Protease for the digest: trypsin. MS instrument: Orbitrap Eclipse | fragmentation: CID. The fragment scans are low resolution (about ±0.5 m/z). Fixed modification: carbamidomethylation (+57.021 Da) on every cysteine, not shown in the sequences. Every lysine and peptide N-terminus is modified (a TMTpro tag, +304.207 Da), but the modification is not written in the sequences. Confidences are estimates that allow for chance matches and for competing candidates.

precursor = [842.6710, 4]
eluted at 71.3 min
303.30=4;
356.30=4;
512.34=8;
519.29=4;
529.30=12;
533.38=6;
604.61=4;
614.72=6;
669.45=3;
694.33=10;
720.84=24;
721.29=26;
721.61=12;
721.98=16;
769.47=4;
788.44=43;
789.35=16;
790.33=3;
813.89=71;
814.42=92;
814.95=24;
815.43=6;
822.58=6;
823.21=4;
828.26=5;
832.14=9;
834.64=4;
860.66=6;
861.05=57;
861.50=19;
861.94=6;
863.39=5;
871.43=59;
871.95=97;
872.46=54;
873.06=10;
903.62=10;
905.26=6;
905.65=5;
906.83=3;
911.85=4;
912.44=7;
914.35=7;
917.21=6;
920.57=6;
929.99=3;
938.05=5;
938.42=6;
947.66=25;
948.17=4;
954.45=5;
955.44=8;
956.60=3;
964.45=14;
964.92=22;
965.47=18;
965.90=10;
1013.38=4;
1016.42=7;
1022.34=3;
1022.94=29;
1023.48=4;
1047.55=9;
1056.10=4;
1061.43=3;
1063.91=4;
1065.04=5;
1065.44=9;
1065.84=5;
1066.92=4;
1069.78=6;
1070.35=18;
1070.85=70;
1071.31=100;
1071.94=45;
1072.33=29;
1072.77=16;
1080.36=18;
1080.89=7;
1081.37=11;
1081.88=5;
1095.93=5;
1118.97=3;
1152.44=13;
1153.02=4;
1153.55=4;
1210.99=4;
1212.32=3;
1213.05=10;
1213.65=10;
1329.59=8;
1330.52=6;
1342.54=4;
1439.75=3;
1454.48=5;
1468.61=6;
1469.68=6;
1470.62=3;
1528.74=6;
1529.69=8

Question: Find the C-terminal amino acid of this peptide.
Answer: Arginine, i.e. R.

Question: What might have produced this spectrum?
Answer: SYRPQELFDADGRPTSQVLDCVPEGAR
Match probability: 99%

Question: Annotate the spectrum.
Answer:
303.30  y3
529.30  y5
788.44  y7
903.62  y8
1016.42  y9
1528.74  y14
871.43  y16^2
964.92  y18^2
1152.44  y21^2
1329.59  y24^2
721.29  b9^2
813.89  b11^2
861.05  b20^3
512.34  y5-NH3
955.44  y18-H2O^2
694.33  b3-NH3
1047.55  b6-H2O
1065.44  b6 or b26^3
789.35  y7 isotope

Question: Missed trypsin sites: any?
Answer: None were missed.

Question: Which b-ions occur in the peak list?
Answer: b9, b11 and b20.